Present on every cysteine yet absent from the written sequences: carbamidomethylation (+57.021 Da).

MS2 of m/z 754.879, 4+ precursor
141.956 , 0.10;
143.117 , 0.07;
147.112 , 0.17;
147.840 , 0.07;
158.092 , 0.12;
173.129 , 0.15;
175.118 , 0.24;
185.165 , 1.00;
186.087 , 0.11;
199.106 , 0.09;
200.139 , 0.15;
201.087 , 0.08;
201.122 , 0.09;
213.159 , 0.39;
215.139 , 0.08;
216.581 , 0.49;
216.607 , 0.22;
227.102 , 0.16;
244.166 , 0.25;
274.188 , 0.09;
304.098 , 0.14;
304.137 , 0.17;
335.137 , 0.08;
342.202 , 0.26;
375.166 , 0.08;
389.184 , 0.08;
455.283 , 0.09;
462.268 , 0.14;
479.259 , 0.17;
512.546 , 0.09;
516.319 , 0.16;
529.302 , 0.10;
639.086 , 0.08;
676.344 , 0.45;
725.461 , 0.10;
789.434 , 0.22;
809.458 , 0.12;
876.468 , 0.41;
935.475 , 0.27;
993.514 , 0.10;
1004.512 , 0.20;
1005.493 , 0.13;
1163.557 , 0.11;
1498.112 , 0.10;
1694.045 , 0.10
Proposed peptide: LVEIVHPSQEEDRHSNAAQSLCEIVR
Probability correct: 90%
Alternatives: -
Mods: only the fixed ones; Formula: C126H206N40O44S; Cleavages seen: 11 of 25; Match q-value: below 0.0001; Source protein: Protein phosphatase 6 regulatory subunit 3 (PPP6R3, A0A3Q1MMR9); Neutral mass: 3015.487 Da; Order not fixed by the main ion series: L1-V2, V5-H6, P7-A18, E23-I24
Peaks accounted for: 175.118 = y1; 274.188 = y2; 516.319 = y4; 676.344 = y5; 789.434 = y6; 876.468 = y7; 1004.512 = y8; 1163.557 = y20²⁺; 213.159 = b2; 342.202 = b3; 455.283 = b4; 158.092 = y1-NH3; 185.165 = a2; 173.129 = SL-CO internal; 186.087 = NA internal; 201.122 = SL internal; 479.259 = EIVH internal

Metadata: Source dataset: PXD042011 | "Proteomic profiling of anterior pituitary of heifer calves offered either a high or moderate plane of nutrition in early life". Organism(s): Bos taurus. Sample details: material: anterior pituitary; time: 21 weeks of age. Peptides were produced with trypsin as the protease. Fragment spectra were generated by HCD and measured on Q Exactive HF.